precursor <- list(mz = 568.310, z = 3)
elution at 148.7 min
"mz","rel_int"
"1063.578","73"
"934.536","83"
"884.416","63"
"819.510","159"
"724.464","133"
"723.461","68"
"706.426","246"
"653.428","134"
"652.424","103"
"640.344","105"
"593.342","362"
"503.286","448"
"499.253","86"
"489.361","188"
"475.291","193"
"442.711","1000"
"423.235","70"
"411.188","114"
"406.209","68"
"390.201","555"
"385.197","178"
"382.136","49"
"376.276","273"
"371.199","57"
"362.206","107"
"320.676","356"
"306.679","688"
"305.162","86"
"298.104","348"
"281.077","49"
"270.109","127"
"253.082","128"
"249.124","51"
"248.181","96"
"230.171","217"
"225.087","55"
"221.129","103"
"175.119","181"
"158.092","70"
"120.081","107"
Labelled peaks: 175.12 -> y1, 423.24 -> y3, 593.34 -> y5, 706.43 -> y6, 819.51 -> y7, 934.54 -> y8, 1063.58 -> y9, 390.20 -> b1, 503.29 -> b2, 640.34 -> b3, 320.68 -> b3^2+, 385.20 -> b4^2+, 884.42 -> b5, 442.71 -> b5^2+, 499.25 -> b6^2+, 158.09 -> y1-NH3, 305.16 -> y2-NH3, 406.21 -> y3-NH3, 362.21 -> a1, 475.29 -> a2, 221.13 -> internal-TF-CO, 249.12 -> internal-TF, 382.14 -> internal-HED, 120.08 -> Imm-F, 230.17 -> tag ion
Best match: (+229.16)-C(+57.02)IHEDLLGLTFR, near certain, 99%
Elemental formula: C73[13C]4H124N19[15N]O21S | Monoisotopic mass: 1701.9075 Da | Cleavages seen: 9 of 11 | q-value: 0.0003 | Taxon: Homo sapiens | Residues whose order the peaks leave open: G8-L9, T10-F11

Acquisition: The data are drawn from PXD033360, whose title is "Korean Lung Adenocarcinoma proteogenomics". The sample was obtained from Homo sapiens. Conditions of this sample: material: lung tissue; clinical group: never-smoker lung adenocarcinoma without EGFR or ALK alteration; extract: tryptic peptides, high-pH reversed-phase fraction, global proteome; fraction: 6. The digest was prepared with trypsin. Mass spectrometer: Q Exactive. Fragmentation method: HCD.